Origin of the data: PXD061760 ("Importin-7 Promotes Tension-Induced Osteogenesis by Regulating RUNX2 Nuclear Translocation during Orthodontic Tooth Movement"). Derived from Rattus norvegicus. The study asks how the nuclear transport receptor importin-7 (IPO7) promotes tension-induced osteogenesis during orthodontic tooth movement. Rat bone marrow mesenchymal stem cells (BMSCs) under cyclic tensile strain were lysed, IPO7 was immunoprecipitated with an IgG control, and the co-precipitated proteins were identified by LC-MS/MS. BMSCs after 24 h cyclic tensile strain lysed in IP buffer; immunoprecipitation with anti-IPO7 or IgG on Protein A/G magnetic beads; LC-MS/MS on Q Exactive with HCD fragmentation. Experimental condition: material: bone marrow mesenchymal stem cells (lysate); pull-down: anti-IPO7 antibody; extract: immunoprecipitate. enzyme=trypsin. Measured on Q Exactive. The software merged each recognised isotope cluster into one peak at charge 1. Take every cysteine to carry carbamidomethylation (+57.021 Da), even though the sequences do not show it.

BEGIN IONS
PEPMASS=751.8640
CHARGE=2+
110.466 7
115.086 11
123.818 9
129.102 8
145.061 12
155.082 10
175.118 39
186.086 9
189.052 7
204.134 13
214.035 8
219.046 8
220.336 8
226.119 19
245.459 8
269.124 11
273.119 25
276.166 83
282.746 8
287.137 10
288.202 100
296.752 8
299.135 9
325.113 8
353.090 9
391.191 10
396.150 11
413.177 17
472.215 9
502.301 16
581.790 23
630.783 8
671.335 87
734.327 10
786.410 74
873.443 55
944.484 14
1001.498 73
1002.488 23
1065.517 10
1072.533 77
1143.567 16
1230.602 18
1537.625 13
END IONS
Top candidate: SGQSAAGASPAGGIDTR (0.99)
PTMs: none
Explained intensity: 55%
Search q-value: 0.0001
Protein: Filamin A (Flna, A0A8I5ZV49)
Species: Rattus norvegicus
Stretches of unproven order: S1-G2, P10-I14
Marked peaks:
276.166,y2
1072.533,y12
786.410,y8
1001.498,y11
873.443,y9
175.118,y1
273.119,b3
226.119,PAG internal
1230.602,y14
413.177,b5-H2O
1143.567,y13
944.484,y10
145.061,b2
269.124,QSA-H2O internal
391.191,y3
287.137,QSA internal
186.086,GQ internal